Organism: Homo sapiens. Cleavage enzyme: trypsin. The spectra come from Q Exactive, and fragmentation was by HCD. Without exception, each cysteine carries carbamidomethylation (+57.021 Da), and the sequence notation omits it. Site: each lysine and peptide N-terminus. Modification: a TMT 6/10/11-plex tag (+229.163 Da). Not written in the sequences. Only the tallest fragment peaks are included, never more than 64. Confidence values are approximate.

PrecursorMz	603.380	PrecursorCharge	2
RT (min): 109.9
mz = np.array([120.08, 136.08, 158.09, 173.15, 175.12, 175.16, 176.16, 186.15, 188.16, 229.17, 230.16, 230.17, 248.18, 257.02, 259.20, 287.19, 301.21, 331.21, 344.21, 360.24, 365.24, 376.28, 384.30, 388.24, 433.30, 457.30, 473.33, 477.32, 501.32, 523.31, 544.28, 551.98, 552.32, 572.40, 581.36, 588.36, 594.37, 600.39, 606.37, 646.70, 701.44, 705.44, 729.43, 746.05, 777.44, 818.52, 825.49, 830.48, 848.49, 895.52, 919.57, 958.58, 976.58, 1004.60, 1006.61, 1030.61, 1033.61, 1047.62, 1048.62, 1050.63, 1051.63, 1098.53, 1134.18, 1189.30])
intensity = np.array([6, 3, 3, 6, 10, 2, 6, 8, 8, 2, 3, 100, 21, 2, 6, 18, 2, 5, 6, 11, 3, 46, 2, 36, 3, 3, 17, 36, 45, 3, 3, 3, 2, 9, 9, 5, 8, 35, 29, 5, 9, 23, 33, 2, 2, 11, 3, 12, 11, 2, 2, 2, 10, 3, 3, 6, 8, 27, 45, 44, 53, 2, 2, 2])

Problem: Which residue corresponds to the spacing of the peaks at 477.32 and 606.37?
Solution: The difference is 129.05, which corresponds to glutamine (Q) with deamidation, residue mass 129.04.

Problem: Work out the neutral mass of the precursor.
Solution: Subtract 1.00728 from the m/z and multiply the result by 2: 1204.745 Da.

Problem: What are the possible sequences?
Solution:
1. GTLVQ(+0.98)TK	very strong, 99%

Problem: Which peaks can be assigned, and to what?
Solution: tag ion 230.17 | a(1) 259.20 | b(1) 287.19 | y(4)-H2O++ 344.21 | a(2) 360.24 | y(1) 376.28 | b(2) 388.24 | a(3) 473.33 | y(2) 477.32 | b(3) 501.32 | a(4) 572.40 | y(3)-H2O 588.36 | parent-H2O++ 594.37 | b(4) 600.39 | y(3) 606.37 | a(5) 701.44 | y(4) 705.44 | b(5) 729.43 | y(5) 818.52 | b(6) 830.48 | y(6) 919.57

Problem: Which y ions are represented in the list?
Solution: y1, y2, y3, y4, y5 and y6.

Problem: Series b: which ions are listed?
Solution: b1, b2, b3, b4, b5 and b6.